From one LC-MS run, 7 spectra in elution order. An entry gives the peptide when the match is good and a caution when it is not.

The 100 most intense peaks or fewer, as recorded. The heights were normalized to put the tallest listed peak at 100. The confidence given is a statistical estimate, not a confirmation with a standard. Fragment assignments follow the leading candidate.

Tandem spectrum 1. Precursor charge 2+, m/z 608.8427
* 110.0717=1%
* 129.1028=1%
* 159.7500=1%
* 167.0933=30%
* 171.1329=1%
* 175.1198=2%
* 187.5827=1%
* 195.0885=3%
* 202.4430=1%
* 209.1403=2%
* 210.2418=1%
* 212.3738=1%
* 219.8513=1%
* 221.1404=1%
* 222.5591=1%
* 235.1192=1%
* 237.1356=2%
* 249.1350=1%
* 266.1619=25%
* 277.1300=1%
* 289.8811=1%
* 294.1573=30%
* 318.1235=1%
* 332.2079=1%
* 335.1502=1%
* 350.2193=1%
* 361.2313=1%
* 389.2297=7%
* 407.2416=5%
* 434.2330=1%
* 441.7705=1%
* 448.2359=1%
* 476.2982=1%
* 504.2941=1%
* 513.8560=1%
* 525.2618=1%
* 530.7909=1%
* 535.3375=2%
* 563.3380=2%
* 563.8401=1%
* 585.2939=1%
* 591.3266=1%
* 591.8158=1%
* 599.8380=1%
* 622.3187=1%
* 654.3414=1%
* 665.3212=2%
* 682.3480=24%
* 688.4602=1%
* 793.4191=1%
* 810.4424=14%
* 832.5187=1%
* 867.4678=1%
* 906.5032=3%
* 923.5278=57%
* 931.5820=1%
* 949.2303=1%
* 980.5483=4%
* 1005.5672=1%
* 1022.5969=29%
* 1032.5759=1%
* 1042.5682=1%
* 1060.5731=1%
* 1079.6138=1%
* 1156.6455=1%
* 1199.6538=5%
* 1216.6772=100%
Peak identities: 175.12 y1 +R, 335.15 y2 +C(+57.02), 448.24 y3 +I, 585.29 y4 +H, 682.35 y5 +P, 810.44 y6 +K, 923.53 y7 +I, 1022.60 y8 +V, 294.16 b2 +H(+57.02)V, 407.24 b3 +I, 535.34 b4 +K, 441.77 b7++ +PHI, 1042.57 b8 +C(+57.02), 318.12 y2-NH3, 665.32 y5-NH3, 793.42 y6-NH3, 906.50 y7-NH3, 1005.57 y8-NH3, 389.23 b3-H2O, 167.09 a1, 266.16 a2, 599.84 p-H2O++, 1216.68 p, 235.12 int. PH, 476.30 int. IKPH, 110.07 immonium H
Best candidate: H(+57.02)VIKPHIC(+57.02)R
Posterior probability: 75%
Other contenders: (+57.02)-HVIKPHIC(+57.02)R (confidence 10%)

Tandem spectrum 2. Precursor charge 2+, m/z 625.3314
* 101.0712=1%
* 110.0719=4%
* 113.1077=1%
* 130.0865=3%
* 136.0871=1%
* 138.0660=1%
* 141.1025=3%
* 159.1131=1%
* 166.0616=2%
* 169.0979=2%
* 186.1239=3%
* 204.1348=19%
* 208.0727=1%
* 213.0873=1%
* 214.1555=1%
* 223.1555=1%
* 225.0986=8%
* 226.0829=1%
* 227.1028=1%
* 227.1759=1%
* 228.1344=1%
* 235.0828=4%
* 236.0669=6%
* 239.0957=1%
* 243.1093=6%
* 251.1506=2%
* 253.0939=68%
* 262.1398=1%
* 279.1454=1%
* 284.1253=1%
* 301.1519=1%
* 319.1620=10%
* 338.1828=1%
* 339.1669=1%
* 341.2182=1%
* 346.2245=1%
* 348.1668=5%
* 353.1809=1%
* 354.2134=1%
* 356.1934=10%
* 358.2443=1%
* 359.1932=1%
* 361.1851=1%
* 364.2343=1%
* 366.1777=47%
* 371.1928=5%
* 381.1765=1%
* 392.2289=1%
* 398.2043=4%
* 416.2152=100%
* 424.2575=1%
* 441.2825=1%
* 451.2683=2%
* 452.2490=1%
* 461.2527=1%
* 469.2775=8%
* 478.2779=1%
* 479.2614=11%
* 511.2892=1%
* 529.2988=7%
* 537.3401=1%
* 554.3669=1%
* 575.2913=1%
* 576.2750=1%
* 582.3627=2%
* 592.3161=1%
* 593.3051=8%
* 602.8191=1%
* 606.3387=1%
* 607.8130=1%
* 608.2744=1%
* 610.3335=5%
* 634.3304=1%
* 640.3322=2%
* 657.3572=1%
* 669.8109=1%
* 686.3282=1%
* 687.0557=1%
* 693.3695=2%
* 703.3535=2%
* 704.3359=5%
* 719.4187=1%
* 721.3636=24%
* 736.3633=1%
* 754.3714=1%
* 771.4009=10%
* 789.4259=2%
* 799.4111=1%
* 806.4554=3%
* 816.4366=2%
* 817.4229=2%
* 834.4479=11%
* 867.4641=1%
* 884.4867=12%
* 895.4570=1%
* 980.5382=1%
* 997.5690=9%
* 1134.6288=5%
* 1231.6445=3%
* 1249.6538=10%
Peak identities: 204.13 y1 +K(+57.02), 319.16 y2 +D, 416.22 y3 +P, 529.30 y4 +I, 657.36 y5 +Q, 771.40 y6 +N, 884.49 y7 +I, 997.57 y8 +L, 1134.63 y9 +H, 253.09 b2 +DH, 366.18 b3 +L, 479.26 b4 +I, 593.31 b5 +N, 721.36 b6 +Q, 361.19 b6++, 834.45 b7 +I, 186.12 y1-H2O, 301.15 y2-H2O, 398.20 y3-H2O, 511.29 y4-H2O, 640.33 y5-NH3, 754.37 y6-NH3, 867.46 y7-NH3, 980.54 y8-NH3, 235.08 b2-H2O, 348.17 b3-H2O, 461.25 b4-H2O, 575.29 b5-H2O, 576.28 b5-NH3, 703.35 b6-H2O, 704.34 b6-NH3, 816.44 b7-H2O, 817.42 b7-NH3, 225.10 a2, 338.18 a3, 451.27 a4, 693.37 a6, 806.46 a7, 1249.65 p, 213.09 int. PD, 223.16 int. HL-CO, 227.18 int. LI, 228.13 int. IN, 243.11 int. NQ, 251.15 int. HL, 341.22 int. LIN, 356.19 int. INQ, 364.23 int. HLI, 469.28 int. LINQ, 478.28 int. HLIN, 101.07 immonium Q, 110.07 immonium H
Best candidate: DHLINQIPDK(+57.02)
Posterior probability: 70%

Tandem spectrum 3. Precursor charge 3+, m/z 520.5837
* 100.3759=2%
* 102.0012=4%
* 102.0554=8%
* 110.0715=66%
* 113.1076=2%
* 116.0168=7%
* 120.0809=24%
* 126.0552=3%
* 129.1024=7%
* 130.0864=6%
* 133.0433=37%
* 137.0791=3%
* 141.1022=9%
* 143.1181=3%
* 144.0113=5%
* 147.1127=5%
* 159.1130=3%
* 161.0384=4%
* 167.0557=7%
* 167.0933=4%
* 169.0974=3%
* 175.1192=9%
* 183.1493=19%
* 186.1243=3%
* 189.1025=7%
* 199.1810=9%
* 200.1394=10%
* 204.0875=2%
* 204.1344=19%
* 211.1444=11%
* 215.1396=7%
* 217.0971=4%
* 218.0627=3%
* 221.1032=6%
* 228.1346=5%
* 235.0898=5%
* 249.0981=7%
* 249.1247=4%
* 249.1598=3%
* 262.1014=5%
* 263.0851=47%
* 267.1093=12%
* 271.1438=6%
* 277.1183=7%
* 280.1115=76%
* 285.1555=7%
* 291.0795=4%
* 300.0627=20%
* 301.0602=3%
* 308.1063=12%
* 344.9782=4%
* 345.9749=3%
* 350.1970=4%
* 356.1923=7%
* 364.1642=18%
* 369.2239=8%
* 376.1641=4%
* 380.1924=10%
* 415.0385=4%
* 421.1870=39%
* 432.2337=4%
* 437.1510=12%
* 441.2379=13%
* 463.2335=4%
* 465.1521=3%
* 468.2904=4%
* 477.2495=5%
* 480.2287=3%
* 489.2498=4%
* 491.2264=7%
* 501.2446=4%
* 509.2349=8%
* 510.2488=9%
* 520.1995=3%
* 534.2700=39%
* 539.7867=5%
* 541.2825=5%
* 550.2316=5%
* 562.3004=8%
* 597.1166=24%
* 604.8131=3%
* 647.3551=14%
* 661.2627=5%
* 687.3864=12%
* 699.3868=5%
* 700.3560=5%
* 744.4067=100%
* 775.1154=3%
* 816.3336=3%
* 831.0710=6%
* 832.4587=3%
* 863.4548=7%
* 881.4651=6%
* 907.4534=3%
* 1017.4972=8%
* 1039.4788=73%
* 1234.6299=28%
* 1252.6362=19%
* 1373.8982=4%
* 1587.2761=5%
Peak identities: -
Best candidate: no peptide assigned

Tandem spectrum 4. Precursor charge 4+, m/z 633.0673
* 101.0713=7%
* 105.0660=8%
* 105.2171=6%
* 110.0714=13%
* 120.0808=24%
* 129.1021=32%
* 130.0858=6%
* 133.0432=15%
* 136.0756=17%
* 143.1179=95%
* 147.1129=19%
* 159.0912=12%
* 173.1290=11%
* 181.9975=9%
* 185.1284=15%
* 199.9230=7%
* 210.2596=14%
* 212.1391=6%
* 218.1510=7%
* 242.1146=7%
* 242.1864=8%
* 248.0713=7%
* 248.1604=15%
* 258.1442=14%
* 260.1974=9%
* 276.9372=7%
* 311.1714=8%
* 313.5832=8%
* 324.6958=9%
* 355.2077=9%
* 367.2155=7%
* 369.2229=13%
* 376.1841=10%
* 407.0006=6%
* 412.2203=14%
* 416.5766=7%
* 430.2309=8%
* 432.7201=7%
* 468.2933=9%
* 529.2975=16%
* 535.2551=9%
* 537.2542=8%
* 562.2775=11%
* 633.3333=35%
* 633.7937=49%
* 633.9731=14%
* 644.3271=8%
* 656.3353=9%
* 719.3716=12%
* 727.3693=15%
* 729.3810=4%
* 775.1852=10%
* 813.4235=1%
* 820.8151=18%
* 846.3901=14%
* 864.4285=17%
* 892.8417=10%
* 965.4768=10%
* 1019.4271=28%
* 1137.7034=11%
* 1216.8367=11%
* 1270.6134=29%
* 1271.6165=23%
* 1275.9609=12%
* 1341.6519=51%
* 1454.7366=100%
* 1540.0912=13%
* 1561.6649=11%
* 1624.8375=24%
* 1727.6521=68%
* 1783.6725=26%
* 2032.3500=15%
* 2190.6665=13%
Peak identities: 147.11 y1 +K, 218.15 y2 +A, 355.21 y3 +H, 656.34 y6 +SVD, 727.37 y7 +A, 864.43 y8 +H, 432.72 y8++, 965.48 y9 +T, 562.28 y11++ +SA, 1270.61 y12 +F, 1341.65 y13 +A, 1454.74 y14 +I, 1624.84 y16 +GI, 258.14 b2 +(+57.02)-LS, 430.23 b4 +TA, 529.30 b5 +V, 644.33 b6 +D, 129.10 y1-H2O, 130.09 y1-NH3, 412.22 b4-H2O, 143.12 a1, 185.13 int. IA, 110.07 immonium H, 120.08 immonium F, 133.04 immonium C(cam), 1271.62 y12 iso1
Best candidate: (+57.02)-LSTAVDC(+57.02)TGIIAFSATHASVDHAK
Posterior probability: 70%

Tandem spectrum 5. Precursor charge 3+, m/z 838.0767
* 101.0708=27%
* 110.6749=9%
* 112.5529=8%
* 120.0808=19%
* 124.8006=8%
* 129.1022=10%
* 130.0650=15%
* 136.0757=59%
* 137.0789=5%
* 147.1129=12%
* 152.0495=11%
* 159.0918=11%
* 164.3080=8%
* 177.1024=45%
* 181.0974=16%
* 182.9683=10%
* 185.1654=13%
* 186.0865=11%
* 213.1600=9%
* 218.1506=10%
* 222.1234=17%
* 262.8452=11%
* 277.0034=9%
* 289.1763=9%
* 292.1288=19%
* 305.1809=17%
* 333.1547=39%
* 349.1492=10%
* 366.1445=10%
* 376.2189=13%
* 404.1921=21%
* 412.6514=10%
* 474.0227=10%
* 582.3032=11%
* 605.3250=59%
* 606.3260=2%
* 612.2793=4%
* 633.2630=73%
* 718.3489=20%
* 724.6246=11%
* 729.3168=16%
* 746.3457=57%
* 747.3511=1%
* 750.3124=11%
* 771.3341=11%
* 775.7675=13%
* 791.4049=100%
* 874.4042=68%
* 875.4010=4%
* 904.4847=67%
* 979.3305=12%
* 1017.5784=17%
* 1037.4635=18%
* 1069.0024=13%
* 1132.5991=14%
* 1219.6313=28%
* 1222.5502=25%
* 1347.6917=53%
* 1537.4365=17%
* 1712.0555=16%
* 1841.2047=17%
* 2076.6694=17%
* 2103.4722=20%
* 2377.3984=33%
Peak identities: 147.11 y1 +K, 218.15 y2 +A, 305.18 y3 +S, 376.22 y4 +A, 605.33 y6 +TQ, 791.40 y7 +W, 904.48 y8 +L, 1017.58 y9 +I, 1132.60 y10 +D, 1219.63 y11 +S, 1347.69 y13 +GA, 333.15 b2 +(+57.02)-FQ, 404.19 b3 +A, 633.26 b5 +ND, 746.35 b6 +I, 874.40 b7 +Q, 1037.46 b8 +Y, 1222.55 b10 +QG, 129.10 y1-H2O, 729.32 b6-NH3, 177.10 a1, 718.35 a6, 186.09 int. AN, 292.13 int. QY, 349.15 int. YQG, 101.07 immonium Q, 120.08 immonium F, 136.08 immonium Y, 159.09 immonium W, 137.08 immonium Y iso1, 606.33 y6 iso1, 747.35 b6 iso1, 875.40 b7 iso1
Best candidate: (+57.02)-FQANDIQYQGASDILWTQASAK
Posterior probability: 70%

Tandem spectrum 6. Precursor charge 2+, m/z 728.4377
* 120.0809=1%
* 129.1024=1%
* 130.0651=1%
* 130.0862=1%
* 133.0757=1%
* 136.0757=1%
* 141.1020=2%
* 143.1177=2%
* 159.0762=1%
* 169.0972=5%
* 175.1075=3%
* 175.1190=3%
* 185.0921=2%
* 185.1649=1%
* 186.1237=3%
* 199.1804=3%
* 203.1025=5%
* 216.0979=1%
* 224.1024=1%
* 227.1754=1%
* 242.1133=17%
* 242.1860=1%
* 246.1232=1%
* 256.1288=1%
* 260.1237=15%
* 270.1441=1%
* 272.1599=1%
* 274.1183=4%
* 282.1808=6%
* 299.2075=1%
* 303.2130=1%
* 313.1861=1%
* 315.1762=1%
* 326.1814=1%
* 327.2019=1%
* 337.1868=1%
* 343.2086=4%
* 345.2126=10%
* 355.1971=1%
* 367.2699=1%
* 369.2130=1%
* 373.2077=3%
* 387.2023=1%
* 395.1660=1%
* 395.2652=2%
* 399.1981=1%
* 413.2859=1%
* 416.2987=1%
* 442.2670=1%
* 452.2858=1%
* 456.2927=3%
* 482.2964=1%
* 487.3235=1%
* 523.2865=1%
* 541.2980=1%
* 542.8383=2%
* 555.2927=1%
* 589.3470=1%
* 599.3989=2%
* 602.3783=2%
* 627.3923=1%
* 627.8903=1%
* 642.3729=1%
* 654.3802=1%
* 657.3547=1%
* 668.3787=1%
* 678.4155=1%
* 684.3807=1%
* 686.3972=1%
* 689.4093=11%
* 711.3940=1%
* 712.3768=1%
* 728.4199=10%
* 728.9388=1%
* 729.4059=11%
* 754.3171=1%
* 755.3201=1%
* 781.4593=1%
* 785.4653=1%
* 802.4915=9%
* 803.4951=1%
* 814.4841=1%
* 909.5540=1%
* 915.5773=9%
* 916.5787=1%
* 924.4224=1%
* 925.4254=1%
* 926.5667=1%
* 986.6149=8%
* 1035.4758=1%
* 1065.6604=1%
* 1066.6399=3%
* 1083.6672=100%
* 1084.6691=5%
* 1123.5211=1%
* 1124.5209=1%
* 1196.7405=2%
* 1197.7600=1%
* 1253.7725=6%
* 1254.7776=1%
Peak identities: 175.12 y1 +R, 303.21 y2 +K, 416.30 y3 +I, 602.38 y4 +W, 689.41 y5 +S, 802.49 y6 +I, 915.58 y7 +L, 986.61 y8 +A, 1083.67 y9 +P, 1196.74 y10 +L, 1253.77 y11 +G, 627.39 y11++, 203.10 b2 +TT, 260.12 b3 +G, 373.21 b4 +L, 541.30 b6 +PA, 654.38 b7 +L, 785.47 y6-NH3, 1065.66 y9-H2O, 1066.64 y9-NH3, 185.09 b2-H2O, 242.11 b3-H2O, 355.20 b4-H2O, 523.29 b6-H2O, 175.11 a2, 345.21 a4, 141.10 int. PA-CO, 159.08 int. TG, 169.10 int. PA, 199.18 int. LI-CO, 227.18 int. LI, 242.19 int. IK, 246.12 int. SW-CO, 272.16 int. TGL, 274.12 int. SW, 282.18 int. LPA, 369.21 int. TGLP, 387.20 int. ISW, 395.27 int. LPAL, 482.30 int. PALIS, 668.38 int. PALISW, 803.50 y6 iso1, 916.58 y7 iso1, 1084.67 y9 iso1, 1254.78 y11 iso1
Best candidate: TTGLPALISWIKR
Posterior probability: 99%
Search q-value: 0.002
Residues the ladder does not order: none

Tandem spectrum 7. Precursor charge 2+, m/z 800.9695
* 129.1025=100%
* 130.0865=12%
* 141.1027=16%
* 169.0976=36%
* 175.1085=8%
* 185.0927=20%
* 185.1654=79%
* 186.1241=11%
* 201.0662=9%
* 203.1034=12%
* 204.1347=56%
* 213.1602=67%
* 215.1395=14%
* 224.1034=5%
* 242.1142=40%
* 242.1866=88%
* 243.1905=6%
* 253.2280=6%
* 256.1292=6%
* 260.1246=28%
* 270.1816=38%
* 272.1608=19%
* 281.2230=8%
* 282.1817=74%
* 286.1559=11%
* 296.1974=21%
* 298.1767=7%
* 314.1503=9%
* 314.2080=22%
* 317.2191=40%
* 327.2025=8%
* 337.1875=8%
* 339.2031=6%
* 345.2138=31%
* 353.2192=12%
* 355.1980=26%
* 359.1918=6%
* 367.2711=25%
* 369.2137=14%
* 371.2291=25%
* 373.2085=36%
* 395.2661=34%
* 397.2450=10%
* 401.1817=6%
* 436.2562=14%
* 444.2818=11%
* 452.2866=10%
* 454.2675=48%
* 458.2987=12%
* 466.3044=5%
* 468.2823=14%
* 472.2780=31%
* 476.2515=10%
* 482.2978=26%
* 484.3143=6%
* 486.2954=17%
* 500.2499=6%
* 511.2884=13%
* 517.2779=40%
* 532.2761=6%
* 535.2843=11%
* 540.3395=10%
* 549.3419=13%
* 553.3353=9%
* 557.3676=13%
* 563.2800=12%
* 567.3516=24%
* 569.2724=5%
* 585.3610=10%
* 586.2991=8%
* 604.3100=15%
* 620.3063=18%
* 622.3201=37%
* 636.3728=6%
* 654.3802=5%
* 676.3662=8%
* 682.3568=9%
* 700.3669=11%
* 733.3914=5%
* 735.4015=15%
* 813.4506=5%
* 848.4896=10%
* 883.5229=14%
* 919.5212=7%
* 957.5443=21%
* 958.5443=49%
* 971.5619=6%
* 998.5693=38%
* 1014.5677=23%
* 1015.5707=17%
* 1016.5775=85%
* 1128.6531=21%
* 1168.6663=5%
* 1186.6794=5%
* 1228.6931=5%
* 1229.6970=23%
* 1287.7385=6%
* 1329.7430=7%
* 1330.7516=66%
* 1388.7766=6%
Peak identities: -
Best candidate: no reliable match

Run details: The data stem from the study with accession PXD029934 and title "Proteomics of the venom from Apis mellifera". Source organism: Apis mellifera. Proteo-transcriptomic and comparative genomic study of the origin of bee venom genes across hymenopteran genomes. This dataset holds a single shotgun proteomics run of crude honeybee venom used to validate transcriptome-predicted venom proteins. Crude venom squeezed from glands and reservoirs into water; reduced, alkylated, trypsin-digested, desalted on C18; nano-LC on Acclaim PepMap C18 (123 min gradient) with Q Exactive HF-X, label-free data-dependent acquisition. Recorded for this sample: material: crude venom. Proteins were digested with trypsin. The mass spectrometer was Q Exactive HF-X.